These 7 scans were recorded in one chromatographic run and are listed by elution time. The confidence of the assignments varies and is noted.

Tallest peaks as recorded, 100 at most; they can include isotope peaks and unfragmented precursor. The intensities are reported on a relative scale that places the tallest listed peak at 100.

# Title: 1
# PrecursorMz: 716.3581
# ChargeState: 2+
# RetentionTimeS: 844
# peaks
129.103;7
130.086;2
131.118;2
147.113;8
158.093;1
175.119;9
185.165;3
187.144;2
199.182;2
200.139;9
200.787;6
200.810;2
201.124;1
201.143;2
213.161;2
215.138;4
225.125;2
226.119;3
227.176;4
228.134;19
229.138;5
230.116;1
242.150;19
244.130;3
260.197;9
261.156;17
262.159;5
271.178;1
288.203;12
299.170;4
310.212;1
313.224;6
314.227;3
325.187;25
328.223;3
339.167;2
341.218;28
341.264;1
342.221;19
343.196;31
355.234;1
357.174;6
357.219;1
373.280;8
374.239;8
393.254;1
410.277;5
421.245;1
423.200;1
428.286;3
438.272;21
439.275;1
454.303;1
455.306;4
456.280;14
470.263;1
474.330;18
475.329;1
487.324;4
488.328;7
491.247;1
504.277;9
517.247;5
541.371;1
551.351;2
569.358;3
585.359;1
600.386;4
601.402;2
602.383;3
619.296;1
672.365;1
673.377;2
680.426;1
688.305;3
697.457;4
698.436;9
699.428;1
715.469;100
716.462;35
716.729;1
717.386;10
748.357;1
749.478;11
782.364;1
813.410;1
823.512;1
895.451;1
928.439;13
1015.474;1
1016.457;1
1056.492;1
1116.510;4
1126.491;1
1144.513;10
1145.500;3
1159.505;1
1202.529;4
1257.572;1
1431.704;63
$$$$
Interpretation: VLADREEDSEIR
Estimated confidence: 90%
Modifications: none | Formula: C58H98N18O24 | Organism: Apis mellifera | Observed mass: 1430.702 Da
Peak annotations:
y1: 175.119
y2: 288.203
y4: 504.277
y5: 619.296
y6: 748.357
y8^2: 517.247
b2: 213.161
b7: 813.410
b8: 928.439
b9: 1015.474
b10: 1144.513
y1-NH3: 158.093
y2-NH3: 271.178
y8-NH3: 1016.457
y10-NH3: 1202.529
b10-H2O: 1126.491
a2: 185.165
a10: 1116.510
precursor: 1431.704

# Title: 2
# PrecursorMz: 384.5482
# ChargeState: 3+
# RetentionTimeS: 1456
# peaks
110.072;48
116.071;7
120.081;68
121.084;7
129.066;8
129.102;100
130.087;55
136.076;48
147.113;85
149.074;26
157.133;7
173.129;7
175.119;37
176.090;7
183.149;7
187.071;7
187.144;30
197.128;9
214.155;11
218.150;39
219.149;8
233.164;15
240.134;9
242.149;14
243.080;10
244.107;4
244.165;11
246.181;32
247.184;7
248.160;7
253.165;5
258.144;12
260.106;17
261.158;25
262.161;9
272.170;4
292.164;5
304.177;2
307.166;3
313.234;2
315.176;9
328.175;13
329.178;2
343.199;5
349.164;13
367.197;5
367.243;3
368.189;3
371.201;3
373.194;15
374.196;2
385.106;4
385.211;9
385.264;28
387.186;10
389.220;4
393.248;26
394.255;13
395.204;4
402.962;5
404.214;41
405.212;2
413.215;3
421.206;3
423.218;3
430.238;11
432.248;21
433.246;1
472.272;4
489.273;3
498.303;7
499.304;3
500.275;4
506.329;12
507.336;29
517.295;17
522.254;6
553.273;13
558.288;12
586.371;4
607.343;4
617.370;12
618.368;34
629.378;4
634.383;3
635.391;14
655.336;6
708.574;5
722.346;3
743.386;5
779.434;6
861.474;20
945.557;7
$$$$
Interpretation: YKETLLGEAK
Estimated confidence: 99%
Modifications: none | Formula: C52H86N12O17 | Organism: Apis mellifera | Observed mass: 1150.623 Da
Peak annotations:
y1: 147.113
y2: 218.150
y4: 404.214
y5: 517.295
b2: 292.164
b3: 421.206
b4: 522.254
y1-H2O: 129.102
y1-NH3: 130.087
y3-H2O: 329.178
y4-NH3: 387.186
y5-NH3: 500.275
int. KETL: 472.272
Imm-Y: 136.076

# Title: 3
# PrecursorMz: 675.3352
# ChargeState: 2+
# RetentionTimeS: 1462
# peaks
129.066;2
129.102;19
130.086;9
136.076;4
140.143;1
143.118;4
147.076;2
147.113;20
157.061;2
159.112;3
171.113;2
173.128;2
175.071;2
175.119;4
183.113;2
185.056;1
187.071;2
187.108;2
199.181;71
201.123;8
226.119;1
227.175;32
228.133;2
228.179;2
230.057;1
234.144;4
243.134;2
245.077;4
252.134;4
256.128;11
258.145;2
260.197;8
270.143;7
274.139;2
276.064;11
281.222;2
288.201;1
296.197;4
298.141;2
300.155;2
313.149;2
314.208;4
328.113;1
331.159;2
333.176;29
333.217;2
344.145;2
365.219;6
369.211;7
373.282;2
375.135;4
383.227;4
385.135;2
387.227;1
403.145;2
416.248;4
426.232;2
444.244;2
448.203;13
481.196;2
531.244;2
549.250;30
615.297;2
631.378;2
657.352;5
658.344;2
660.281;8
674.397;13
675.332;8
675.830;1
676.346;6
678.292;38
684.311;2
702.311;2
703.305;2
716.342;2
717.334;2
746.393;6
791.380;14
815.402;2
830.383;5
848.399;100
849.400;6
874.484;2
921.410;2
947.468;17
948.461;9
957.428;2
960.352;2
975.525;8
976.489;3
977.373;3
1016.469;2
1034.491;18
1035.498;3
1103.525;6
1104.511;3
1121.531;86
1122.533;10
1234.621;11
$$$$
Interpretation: C[Carbamidomethyl]DVTKEEDILK
Estimated confidence: 90%
Modifications: carbamidomethylation on C1 | Formula: C56H96N14O22S | Organism: Apis mellifera | Observed mass: 1348.656 Da
Peak annotations:
y1: 147.113
y2: 260.197
y3: 373.282
y6: 746.393
y7: 874.484
y8: 975.525
b2: 276.064
b3: 375.135
b8: 977.373
y1-H2O: 129.102
y1-NH3: 130.086
b8-NH3: 960.352
precursor^2: 675.332
precursor^2+i: 675.830
Likely also present: ILSSVGIETDGEK, 2+, precursor 674.35. Ions: b2 227.175, b3 314.208, y3 333.176, y4 448.203, y5 549.250, y6 678.292, y7 791.380, y8 848.399, y9 947.468, y10 1034.491, y11 1121.531, y12 1234.621

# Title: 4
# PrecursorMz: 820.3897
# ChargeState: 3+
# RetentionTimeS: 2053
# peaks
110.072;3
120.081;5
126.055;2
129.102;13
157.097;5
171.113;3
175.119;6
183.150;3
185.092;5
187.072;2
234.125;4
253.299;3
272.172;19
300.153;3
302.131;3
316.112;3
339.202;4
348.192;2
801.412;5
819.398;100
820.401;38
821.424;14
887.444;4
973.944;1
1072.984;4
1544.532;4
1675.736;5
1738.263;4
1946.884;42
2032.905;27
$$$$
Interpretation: SPIQSPVSVTSETEEESRDEPR
Estimated confidence: 60%
Observed mass: 2458.147 Da
Peak annotations:
y1: 175.119
y2: 272.172
y17: 1946.884
y17^2: 973.944
b2: 185.092
y19-NH3^2: 1072.984
a2: 157.097
int. PIQ: 339.202

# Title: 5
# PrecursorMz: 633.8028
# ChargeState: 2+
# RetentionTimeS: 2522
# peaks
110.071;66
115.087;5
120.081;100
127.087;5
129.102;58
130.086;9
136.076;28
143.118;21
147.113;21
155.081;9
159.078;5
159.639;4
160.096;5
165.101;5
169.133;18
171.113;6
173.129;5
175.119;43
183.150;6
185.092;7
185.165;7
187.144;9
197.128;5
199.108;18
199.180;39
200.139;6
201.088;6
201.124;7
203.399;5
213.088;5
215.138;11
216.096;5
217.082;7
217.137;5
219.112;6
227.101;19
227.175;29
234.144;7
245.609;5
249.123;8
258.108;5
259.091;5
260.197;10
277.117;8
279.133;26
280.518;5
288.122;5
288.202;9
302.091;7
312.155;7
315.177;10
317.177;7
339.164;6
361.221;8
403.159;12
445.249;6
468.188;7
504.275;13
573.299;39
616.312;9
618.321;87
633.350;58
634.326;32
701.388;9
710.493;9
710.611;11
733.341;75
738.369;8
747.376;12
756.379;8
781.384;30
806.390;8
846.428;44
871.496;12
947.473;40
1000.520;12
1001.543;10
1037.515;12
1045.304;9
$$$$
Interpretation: DGFTINDSELR
Estimated confidence: 98%
Modifications: none | Formula: C53H83N15O21 | Organism: Apis mellifera | Observed mass: 1265.591 Da
Peak annotations:
y1: 175.119
y2: 288.202
y4: 504.275
y6: 733.341
y7: 846.428
y8: 947.473
b4-H2O: 403.159
Imm-F: 120.081

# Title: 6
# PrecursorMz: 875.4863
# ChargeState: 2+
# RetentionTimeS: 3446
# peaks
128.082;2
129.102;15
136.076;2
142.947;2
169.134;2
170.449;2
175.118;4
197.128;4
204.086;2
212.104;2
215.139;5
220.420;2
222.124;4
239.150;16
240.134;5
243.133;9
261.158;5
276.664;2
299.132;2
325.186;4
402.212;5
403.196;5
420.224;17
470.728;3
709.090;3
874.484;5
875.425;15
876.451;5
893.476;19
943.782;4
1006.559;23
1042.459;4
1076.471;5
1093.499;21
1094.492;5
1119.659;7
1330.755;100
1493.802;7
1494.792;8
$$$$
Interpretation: QKYPNIIQYNIISR
Estimated confidence: 90%
Modifications: none | Formula: C80H128N22O22 | Organism: Apis mellifera | Observed mass: 1748.958 Da
Peak annotations:
y1: 175.118
y7: 893.476
y8: 1006.559
y9: 1119.659
y11: 1330.755
y12: 1493.802
b3: 420.224
b2-H2O: 239.150
b2-NH3: 240.134
b3-H2O: 402.212
b3-NH3: 403.196
int. PN: 212.104
int. PNI: 325.186
Imm-Y: 136.076

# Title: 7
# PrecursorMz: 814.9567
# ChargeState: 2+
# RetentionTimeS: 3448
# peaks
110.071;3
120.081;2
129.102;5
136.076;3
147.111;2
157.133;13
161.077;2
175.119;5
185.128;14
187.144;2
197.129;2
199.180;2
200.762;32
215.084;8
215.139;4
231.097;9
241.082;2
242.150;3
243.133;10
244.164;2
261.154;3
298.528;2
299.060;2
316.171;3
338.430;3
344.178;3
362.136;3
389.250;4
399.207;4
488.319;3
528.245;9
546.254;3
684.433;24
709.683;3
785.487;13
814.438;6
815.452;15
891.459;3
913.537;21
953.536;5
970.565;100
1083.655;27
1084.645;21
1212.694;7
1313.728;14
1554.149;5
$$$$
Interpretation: AIMTEIGQTPVVLTR
Estimated confidence: 99%
Modifications: none | Formula: C71H125N19O22S | Organism: Apis mellifera | Observed mass: 1627.899 Da
Peak annotations:
y1: 175.119
y3: 389.250
y4: 488.319
y6: 684.433
y7: 785.487
y8: 913.537
y9: 970.565
y10: 1083.655
y11: 1212.694
y12: 1313.728
b2: 185.128
b3: 316.171
b5: 546.254
y9-NH3: 953.536
b4-H2O: 399.207
b5-H2O: 528.245
a2: 157.133
int. LT-CO: 187.144
int. PV: 197.129
int. LT: 215.139
int. TE: 231.097
int. EI: 243.133
int. MTE: 362.136

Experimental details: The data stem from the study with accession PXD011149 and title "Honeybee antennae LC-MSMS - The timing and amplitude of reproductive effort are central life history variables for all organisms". Source organism: Apis mellifera. Enzymatic digestion was performed using trypsin. The mass spectrometer was Q Exactive.